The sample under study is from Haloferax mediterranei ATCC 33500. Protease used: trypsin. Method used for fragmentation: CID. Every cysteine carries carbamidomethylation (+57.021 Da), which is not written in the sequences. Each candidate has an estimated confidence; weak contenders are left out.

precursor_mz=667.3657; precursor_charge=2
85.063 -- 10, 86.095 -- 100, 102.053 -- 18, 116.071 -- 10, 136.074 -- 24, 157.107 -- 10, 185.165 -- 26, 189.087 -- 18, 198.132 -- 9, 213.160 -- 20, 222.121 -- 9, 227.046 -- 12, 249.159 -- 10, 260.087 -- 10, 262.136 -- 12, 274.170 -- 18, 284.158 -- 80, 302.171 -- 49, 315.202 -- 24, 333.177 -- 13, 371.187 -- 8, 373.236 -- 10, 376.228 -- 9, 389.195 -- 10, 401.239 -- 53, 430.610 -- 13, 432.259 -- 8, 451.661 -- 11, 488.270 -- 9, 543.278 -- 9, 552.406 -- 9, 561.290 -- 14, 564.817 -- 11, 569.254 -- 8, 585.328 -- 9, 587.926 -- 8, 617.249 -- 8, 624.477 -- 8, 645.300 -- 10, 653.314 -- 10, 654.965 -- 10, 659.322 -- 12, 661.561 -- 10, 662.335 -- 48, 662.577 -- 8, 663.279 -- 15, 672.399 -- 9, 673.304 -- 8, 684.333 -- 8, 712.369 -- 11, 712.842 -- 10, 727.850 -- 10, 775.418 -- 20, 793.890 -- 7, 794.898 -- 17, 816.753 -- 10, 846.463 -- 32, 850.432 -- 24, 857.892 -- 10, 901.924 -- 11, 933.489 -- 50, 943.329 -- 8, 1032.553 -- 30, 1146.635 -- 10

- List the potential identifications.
  #1 STIVSAITEVADK	99%

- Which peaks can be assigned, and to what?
  86.095 immonium L/I, 102.053 immonium E, 185.165 int. IV-CO, 189.087 b2, 213.160 int. IV, 262.136 y2, 284.158 b3-H2O, 302.171 b3, 333.177 y3, 401.239 b4, 488.270 b5, 543.278 y5-H2O, 561.290 y5, 564.817 y11-NH3^2+, 645.300 y6-NH3, 662.335 y6, 672.399 b7, 775.418 y7, 846.463 y8, 933.489 y9, 1032.553 y10

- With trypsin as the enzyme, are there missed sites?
  None were missed.

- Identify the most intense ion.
  The ion immonium L/I gives the peak at m/z 86.095; it corresponds to the immonium ion of leucine or isoleucine.